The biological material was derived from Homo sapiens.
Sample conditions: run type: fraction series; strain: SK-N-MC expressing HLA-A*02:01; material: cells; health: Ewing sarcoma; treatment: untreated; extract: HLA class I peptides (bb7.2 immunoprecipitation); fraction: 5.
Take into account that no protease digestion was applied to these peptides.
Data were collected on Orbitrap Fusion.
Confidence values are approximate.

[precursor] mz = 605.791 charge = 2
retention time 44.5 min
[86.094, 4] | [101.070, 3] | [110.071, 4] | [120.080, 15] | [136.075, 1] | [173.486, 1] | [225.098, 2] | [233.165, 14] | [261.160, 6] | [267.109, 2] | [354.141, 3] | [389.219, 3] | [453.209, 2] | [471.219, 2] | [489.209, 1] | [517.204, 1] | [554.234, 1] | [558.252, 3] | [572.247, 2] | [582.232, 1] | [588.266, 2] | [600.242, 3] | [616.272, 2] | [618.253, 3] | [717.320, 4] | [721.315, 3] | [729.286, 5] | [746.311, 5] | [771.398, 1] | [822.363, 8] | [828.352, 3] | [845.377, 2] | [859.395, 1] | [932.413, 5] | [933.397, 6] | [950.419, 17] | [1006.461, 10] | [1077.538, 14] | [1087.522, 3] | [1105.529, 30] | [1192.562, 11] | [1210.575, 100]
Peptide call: FLQTYSHEVS (99%)
Elemental formula: C55H79N13O18
Monoisotopic mass: 1209.5666 Da
Share of listed intensity explained: 85%
Backbone bonds with an ion: 7 of 9
Measured neutral mass: 1209.567 Da
Order not shown by the fragments: F1-L2, H7-E8
Assigned peaks: 86.09 is imm L/I; 101.07 is imm Q; 110.07 is imm H; 120.08 is imm F; 136.08 is imm Y; 225.10 is int SH; 233.17 is a2; 261.16 is b2; 267.11 is int HE; 354.14 is int SHE; 389.22 is b3; 453.21 is y4-18; 471.22 is y4; 489.21 is int TYSH; 517.20 is int YSHE; 558.25 is y5; 721.32 is y6; 822.36 is y7; 932.41 is y8-18; 933.40 is y8-17; 950.42 is y8; 1006.46 is b8; 1077.54 is a9; 1087.52 is b9-18; 1105.53 is b9; 1210.58 is precursor